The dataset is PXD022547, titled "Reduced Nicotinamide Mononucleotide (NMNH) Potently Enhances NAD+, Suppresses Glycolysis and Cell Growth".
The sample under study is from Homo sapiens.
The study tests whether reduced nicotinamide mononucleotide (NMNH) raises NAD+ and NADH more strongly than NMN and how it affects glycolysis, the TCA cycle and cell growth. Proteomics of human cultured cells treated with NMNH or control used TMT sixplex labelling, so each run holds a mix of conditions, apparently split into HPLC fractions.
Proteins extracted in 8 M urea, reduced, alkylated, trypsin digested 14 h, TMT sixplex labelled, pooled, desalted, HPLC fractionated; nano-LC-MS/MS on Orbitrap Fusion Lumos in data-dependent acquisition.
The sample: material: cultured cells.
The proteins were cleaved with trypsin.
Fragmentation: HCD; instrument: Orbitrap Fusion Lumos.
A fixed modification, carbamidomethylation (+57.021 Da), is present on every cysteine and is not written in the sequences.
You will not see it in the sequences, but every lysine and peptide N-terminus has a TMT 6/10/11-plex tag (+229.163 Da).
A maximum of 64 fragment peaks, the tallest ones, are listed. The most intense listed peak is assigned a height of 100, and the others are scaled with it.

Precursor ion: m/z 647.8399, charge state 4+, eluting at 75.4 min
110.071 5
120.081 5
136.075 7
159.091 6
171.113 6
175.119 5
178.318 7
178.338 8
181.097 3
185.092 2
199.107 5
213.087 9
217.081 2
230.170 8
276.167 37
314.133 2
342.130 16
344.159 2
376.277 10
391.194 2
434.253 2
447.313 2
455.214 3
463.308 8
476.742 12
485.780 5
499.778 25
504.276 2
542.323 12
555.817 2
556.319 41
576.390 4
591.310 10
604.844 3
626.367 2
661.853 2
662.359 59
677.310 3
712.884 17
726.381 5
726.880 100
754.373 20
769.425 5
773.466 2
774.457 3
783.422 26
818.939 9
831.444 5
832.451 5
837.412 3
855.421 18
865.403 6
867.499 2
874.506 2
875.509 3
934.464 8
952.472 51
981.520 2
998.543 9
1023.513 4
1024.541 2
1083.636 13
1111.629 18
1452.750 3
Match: GRPVPMMIPDELAPTYSLDTR, probability 99%
Mods: only the fixed ones
Molecular formula: C111[13C]4H187N28[15N]O34S2
Theoretical neutral mass: 2587.3341 Da
Precursor error: -1.4 ppm
Share of listed intensity explained: 80%
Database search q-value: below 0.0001
From protein: Echinoderm microtubule-associated protein-like 2 (EML2, O95834)
Assigned peaks: y1 +R (175.119) | y2 +T (276.167) | y3 +D (391.194) | y4 +L (504.276) | y5 +S (591.310) | y6 +Y (754.373) | y7 +T (855.421) | y8 +P (952.472) | y8++ (476.742) | y9 +A (1023.513) | b6 (867.499) | b6++ (434.253) | b7 +M (998.543) | b7++ (499.778) | b8 +I (1111.629) | b8++ (556.319) | b9++ +P (604.844) | b10++ +D (662.359) | b11 +E (1452.750) | b11++ (726.880) | b12++ +L (783.422) | b13++ +A (818.939) | y7-H2O (837.412) | y8-H2O (934.464) | b7-NH3 (981.520) | a8 (1083.636) | int(PT-CO) (171.113) | int(PT-H2O) (181.097) | int(PD-CO) (185.092) | int(PT) (199.107) | int(PD) (213.087) | int(DT) (217.081) | int(PDE) (342.130) | int(IPDE) (455.214) | int(PTYSLD) (677.310) | imm Y (136.075) | cleaved tag (230.170)